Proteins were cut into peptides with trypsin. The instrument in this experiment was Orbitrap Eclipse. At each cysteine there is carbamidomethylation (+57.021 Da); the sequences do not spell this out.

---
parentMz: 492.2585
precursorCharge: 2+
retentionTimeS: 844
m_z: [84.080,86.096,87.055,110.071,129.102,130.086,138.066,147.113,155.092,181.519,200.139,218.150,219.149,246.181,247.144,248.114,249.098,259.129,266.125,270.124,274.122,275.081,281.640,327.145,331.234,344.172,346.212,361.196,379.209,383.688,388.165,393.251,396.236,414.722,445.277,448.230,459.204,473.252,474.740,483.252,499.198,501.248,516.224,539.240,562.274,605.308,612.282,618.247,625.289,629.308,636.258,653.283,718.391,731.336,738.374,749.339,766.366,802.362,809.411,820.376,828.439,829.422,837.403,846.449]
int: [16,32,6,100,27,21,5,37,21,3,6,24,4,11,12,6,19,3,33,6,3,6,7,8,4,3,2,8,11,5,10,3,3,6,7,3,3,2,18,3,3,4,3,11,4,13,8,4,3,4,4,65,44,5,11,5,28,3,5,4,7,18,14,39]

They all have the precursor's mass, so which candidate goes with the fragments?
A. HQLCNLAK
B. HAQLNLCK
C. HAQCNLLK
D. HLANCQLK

HQLCNLAK, listed as A. The counts of b and y ions that match are 16 for A, 3 for B, 4 for C and 3 for D.

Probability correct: 99%
Peak annotations: {"84.080": "immonium K-NH3", "86.096": "immonium L/I", "87.055": "immonium N", "110.071": "immonium H", "129.102": "y1-H2O+", "130.086": "y1-NH3+", "147.113": "y1+", "200.139": "y2-H2O+", "218.150": "y2+", "248.114": "b2-H2O+", "249.098": "b2-NH3+", "266.125": "b2+", "270.124": "b4++", "274.122": "int(LC)", "275.081": "int(CN)", "327.145": "b5++", "331.234": "y3+", "361.196": "b3-H2O+", "379.209": "b3+", "383.688": "b6++", "388.165": "int(LCN)", "445.277": "y4+", "459.204": "int(CNLA)", "483.252": "precursor-H2O++", "501.248": "int(LCNL)", "516.224": "int(QLCN)", "539.240": "b4+", "605.308": "y5+", "625.289": "a5+", "636.258": "b5-NH3+", "653.283": "b5+", "718.391": "y6+", "738.374": "a6+", "749.339": "b6-NH3+", "766.366": "b6+", "809.411": "a7+", "820.376": "b7-NH3+", "829.422": "y7-NH3+", "837.403": "b7+", "846.449": "y7+"}